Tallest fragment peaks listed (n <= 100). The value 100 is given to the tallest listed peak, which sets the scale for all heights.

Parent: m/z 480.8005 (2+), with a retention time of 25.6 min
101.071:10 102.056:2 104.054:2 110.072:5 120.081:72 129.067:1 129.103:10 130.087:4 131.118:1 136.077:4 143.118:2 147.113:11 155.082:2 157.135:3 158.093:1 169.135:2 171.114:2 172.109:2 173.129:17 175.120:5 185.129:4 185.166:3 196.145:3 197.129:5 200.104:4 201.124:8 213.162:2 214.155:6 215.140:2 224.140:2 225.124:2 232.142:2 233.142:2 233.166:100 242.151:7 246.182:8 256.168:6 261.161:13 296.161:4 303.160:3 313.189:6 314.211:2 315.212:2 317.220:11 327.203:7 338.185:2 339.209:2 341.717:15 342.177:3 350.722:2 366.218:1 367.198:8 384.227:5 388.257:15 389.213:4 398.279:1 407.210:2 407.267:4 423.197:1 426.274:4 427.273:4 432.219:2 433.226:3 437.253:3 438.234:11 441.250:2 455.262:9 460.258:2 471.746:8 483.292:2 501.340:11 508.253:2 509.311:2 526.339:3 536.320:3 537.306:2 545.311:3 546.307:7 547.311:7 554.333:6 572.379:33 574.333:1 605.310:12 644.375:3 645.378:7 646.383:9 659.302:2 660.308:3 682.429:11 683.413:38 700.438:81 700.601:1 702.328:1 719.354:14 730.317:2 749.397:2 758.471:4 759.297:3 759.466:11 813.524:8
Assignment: FIQALAAVK
How sure: 99%
Next best: none found
Mods: none | Calculated mass: 959.5804 Da | Intensity explained: 64% | Taxon: Nitratidesulfovibrio vulgaris | Precursor neutral mass: 959.586 Da | Order not fixed by the main ion series: none
Peaks accounted for:
101.071 → imm. Q
120.081 → imm. F
129.103 → y1-H2O
130.087 → y1-NH3
143.118 → AV-CO internal
147.113 → y1
157.135 → AL-CO internal
171.114 → AV internal
172.109 → QA-CO internal
185.129 → AL internal
200.104 → QA internal
214.155 → IQ-CO internal
233.166 → a2
242.151 → IQ internal
246.182 → y2
256.168 → ALA internal
261.161 → b2
313.189 → IQA internal
317.220 → y3
327.203 → ALAA internal
350.722 → y7++
384.227 → QALA internal
388.257 → y4
407.267 → y8++
426.274 → IQAL internal
460.258 → b4
501.340 → y5
572.379 → y6
644.375 → b6
683.413 → y7-NH3
700.438 → y7
813.524 → y8

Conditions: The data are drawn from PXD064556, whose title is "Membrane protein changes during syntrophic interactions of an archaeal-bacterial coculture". Organisms in this study: Nitratidesulfovibrio vulgaris str. Hildenborough and Methanococcus maripaludis S2. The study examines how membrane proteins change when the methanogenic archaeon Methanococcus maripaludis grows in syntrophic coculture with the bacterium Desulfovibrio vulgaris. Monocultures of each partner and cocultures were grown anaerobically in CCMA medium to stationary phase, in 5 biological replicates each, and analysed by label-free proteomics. Sample conditions: material: whole cells; medium: CCMA medium, anaerobic, 37 °C; time: stationary phase. Proteins were proteolysed with trypsin. The measurements used Orbitrap Exploris 480 as the mass spectrometer and HCD for fragmentation.